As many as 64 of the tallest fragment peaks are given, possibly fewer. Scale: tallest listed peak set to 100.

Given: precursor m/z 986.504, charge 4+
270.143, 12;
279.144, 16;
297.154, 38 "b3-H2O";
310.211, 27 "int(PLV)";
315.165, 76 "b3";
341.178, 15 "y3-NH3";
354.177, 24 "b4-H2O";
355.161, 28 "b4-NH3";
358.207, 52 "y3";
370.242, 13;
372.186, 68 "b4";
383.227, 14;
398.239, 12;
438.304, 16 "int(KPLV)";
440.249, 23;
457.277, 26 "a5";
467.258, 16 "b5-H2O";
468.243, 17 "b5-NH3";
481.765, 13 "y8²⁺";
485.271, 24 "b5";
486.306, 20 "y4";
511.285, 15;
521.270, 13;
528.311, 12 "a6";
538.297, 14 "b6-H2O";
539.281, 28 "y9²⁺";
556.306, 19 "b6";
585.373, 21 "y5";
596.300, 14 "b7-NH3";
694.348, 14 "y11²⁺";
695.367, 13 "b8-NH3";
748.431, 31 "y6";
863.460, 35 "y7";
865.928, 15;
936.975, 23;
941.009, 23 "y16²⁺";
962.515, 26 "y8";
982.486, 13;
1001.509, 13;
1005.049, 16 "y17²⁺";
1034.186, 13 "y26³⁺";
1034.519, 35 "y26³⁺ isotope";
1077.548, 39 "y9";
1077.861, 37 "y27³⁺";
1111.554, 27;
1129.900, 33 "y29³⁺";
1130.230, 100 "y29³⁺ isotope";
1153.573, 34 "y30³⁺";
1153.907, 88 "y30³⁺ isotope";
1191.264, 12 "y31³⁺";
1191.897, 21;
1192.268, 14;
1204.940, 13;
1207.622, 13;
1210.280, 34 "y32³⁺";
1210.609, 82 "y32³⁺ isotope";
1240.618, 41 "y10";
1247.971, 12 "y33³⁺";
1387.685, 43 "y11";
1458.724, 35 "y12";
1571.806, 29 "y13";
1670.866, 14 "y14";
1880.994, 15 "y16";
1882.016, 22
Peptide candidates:
1) NSLGLAGVMTDNNKDQFEKPLVIAFYDVDYVKNPK (prob. 99%)
Elemental formula: C178H276N44O55S | Calculated monoisotopic mass: 3941.9873 Da | Share of listed intensity explained: 83% | Protein match: Protein disulfide-isomerase (TRIADDRAFT_63251, B3RSE4) | Location: 210-244 | Neutral mass: 3941.987 Da | Residues whose order the peaks leave open: N1-S2, G7-V8, T10-E18, P20-L21, N33-K35

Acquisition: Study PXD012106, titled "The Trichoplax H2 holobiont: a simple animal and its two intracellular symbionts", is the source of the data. This one is from Trichoplax sp. H2. FASP digestion of pooled Trichoplax (10 or 30 animals), 0.8-3 ug peptide, nanoLC 75 cm C18 column with 460 min gradient, Q Exactive Plus. The digesting enzyme was trypsin. Fragmentation by HCD.